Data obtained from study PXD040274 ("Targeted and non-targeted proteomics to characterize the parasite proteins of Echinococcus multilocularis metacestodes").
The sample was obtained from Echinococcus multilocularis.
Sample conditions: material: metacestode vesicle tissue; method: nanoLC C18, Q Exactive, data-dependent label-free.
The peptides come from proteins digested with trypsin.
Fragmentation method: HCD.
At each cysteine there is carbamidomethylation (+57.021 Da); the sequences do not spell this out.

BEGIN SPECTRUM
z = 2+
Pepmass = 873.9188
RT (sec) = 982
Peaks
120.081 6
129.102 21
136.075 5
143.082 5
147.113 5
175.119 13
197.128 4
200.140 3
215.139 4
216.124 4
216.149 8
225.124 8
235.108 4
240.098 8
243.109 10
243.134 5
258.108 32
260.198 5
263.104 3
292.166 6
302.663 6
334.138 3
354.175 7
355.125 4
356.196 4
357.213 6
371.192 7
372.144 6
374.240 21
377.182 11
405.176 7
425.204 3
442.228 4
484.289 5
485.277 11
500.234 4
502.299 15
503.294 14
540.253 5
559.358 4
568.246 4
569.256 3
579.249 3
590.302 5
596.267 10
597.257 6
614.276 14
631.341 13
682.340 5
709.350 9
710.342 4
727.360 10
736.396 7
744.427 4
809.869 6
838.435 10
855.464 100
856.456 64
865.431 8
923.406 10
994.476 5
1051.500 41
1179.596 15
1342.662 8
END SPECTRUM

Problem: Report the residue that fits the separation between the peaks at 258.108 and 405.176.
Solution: The gap amounts to 147.068; the matching residue is phenylalanine (F) at residue mass 147.068.

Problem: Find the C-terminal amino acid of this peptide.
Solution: That is lysine (K).

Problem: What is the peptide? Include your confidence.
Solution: {"AADFYKGEESTSSARK": "99%"}

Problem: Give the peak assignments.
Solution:
120.08: imm. F
129.10: y1-18
136.08: imm. Y
143.08: b2
147.11: y1
240.10: b3-18
258.11: b3
334.14: internal ADF
377.18: a4
405.18: b4
568.25: b5
590.30: y11^2+
736.40: y7
865.43: y8
994.48: y9
1051.50: y10
1179.60: y11
1342.66: y12

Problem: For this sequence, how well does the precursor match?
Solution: A theoretical m/z of 873.9183 puts the error at +0.6 ppm.

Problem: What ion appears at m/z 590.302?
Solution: The peak at m/z 590.302 is the ion y11^2+, which here means the last 11 residues (KGEESTSSARK), charge 2+.

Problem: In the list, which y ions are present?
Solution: y1, y7, y8, y9, y10, y11 and y12.